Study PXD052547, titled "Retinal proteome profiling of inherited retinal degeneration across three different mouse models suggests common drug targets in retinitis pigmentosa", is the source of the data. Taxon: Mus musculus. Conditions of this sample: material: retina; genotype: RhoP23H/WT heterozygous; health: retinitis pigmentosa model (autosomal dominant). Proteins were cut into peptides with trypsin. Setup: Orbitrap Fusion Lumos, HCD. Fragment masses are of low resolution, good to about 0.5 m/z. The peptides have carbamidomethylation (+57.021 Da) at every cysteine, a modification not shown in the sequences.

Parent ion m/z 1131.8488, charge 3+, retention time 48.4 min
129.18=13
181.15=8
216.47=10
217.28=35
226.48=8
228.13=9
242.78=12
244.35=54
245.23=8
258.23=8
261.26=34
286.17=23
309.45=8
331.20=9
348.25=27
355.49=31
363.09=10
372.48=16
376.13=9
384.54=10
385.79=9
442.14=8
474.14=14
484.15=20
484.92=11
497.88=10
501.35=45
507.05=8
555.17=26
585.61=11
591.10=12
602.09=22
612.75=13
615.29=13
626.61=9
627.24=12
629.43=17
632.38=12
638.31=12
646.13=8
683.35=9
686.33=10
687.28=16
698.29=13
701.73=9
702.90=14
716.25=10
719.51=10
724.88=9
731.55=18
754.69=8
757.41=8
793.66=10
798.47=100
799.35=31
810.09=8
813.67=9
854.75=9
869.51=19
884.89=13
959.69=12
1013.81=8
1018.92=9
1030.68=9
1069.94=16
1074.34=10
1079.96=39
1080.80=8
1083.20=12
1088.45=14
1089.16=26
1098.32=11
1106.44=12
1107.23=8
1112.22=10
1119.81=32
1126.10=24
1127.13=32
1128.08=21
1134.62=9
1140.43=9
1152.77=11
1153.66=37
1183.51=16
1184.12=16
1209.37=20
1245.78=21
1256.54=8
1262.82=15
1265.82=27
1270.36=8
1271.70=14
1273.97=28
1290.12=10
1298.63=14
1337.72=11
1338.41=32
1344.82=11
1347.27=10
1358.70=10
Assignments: y2+ +PK (244.35) | y4+ +QE (501.35) | y7+ +PTV (798.47) | y8+ +A (869.51) | y22++ (1152.77) | y23++ +I (1209.37) | b2+ +SE (217.28) | b3+ +M (348.25) | b23++ (1262.82) | y1-H2O+ (129.18) | b21-H2O++ (1153.66) | y25++ or b25-H2O++ (1337.72) | y7+ isotope (799.35)
Shortlist:
1) SEMENQEQIEESKEQESSSGGSLAPTVQEPK as its M+1 isotope | 45%
2) SEMENQEQIEESKEQ(+0.98)ESSSGGSLAPTVQEPK | 25%
Precursor neutral mass: 3392.525 Da (M+1 peak)